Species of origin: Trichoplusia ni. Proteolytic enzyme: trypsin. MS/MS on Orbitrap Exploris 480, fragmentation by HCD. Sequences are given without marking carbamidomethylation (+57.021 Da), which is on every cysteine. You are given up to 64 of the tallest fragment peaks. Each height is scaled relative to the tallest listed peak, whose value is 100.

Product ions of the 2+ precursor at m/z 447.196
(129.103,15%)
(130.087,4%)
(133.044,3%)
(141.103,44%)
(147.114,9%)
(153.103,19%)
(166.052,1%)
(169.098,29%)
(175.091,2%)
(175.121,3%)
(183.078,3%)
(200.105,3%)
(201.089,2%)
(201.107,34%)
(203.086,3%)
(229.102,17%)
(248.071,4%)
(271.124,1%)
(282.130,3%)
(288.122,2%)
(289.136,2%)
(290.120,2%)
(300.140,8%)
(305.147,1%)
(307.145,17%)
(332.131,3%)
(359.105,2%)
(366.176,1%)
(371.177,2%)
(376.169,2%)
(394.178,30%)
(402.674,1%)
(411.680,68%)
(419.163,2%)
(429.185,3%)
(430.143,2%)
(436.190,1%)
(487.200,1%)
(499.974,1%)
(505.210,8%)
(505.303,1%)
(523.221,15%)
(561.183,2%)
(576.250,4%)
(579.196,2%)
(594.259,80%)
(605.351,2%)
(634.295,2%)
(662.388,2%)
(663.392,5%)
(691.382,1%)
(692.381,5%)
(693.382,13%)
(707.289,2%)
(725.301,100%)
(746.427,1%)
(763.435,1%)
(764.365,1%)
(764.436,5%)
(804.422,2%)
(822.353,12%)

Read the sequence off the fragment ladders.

Precursor m/z 447.196 at 2+ works out to 892.377 Da neutral mass.

Starting from water plus a proton (19.018), the y series reads from the C-terminus:
y1 147.114: +128.096 = K
y2 307.145: +160.031 = C(+57.02)
y3 394.178: +87.033 = S
y4 523.221: +129.043 = E
y5 594.259: +71.038 = A
y6 725.301: +131.042 = M
y7 822.353: +97.052 = P
MH+ - last y ion: 71.03 = A

b ions read from the N-terminal end; the starting point is a proton (1.007):
b2 169.098: +168.091 = a gap, perhaps A + P
b3 300.140: +131.042 = M
b4 371.177: +71.037 = A

Match = APMAESCK, mass (calc.) = 892.378 Da.

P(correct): 99%
Peak assignments:
- y1-H2O, 129.103
- y1-NH3, 130.087
- imm(C(cam)), 133.044
- a2, 141.103
- y1, 147.114
- b2, 169.098
- int MA-CO, 175.091
- int AE-H2O, 183.078
- int AE, 201.089
- int PM-CO, 201.107
- int MA, 203.086
- int PM, 229.102
- int SC, 248.071
- b3-H2O, 282.130
- int AES, 288.122
- y2-H2O, 289.136
- y2-NH3, 290.120
- b3, 300.140
- y2, 307.145
- int MAE, 332.131
- b4, 371.177
- y3-H2O, 376.169
- y3, 394.178
- y7-H2O 2+, 402.674
- y7 2+, 411.680
- int MAES, 419.163
- int PMAE, 429.185
- y4-H2O, 505.210
- y4, 523.221
- y5-H2O, 576.250
- y5, 594.259
- y6-H2O, 707.289
- y6, 725.301
- y7, 822.353